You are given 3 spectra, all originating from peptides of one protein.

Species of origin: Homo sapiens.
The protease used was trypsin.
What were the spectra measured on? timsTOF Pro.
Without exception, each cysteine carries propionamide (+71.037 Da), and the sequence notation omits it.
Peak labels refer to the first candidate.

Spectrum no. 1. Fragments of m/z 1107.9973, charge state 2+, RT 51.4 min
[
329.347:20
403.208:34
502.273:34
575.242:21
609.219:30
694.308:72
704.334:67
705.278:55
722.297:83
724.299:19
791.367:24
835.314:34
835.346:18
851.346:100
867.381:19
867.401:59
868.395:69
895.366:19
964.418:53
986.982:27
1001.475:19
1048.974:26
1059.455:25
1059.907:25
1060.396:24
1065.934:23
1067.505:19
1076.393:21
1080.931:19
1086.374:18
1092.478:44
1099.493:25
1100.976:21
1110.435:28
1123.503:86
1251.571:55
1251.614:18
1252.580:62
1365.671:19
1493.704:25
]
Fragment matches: 851.346 = b7, 1123.503 = y9, 722.297 = b6, 694.308 = a6, 704.334 = y6, 1252.580 = y10 isotope, 867.401 = y7, 1251.571 = y10, 705.278 = b6-17, 964.418 = b8, 1092.478 = b9, 403.208 = y3, 502.273 = y4, 609.219 = b5, 1048.974 = y17-17(2+), 1493.704 = y12, 1099.493 = prec-17(2+)
First choice: TDYDNIEIQQQYSDVNNR (0.99)

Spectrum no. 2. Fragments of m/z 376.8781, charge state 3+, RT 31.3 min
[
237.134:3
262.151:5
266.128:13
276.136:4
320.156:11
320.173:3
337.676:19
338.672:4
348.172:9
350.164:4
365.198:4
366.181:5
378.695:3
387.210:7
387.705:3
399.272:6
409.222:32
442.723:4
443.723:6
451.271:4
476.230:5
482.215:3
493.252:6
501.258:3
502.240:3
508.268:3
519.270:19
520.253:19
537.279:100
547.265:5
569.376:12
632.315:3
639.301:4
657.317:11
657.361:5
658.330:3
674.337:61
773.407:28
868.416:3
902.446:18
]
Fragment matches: 537.279 = y4, 674.337 = y5, 409.222 = y3, 773.407 = y6, 520.253 = y4-17, 519.270 = y4-18, 337.676 = y5(2+), 902.446 = y7, 657.317 = y5-17, 387.210 = y6(2+), 262.151 = y2, 442.723 = y7-18(2+), 276.136 = int(QF), 378.695 = y6-17(2+), 237.134 = int(VH), 508.268 = y8(2+)
First choice: ILEVHQFSR (0.99)

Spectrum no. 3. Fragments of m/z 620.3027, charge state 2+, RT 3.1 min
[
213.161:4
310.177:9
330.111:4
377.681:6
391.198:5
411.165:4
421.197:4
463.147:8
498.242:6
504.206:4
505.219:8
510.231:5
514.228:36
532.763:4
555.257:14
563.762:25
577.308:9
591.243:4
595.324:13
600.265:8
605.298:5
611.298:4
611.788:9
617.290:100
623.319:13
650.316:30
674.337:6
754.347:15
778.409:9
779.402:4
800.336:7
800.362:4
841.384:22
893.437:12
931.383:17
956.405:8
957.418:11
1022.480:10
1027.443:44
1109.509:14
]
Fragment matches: 617.290 = y5, 1027.443 = y9, 514.228 = y9(2+), 563.762 = y10(2+), 841.384 = y7, 754.347 = y6, 555.257 = y10-17(2+), 595.324 = a6, 623.319 = b6, 611.788 = prec-17(2+), 956.405 = y8, 600.265 = y5-17, 505.219 = y9-18(2+), 377.681 = y6(2+), 605.298 = b6-18, 391.198 = y3, 611.298 = prec-18(2+), 213.161 = b2, 411.165 = int(ADSH), 421.197 = y7(2+)
First choice: LVADSHPESER (0.99)

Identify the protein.
Spectrin beta chain, non-erythrocytic 1 (SPTBN1, Q01082).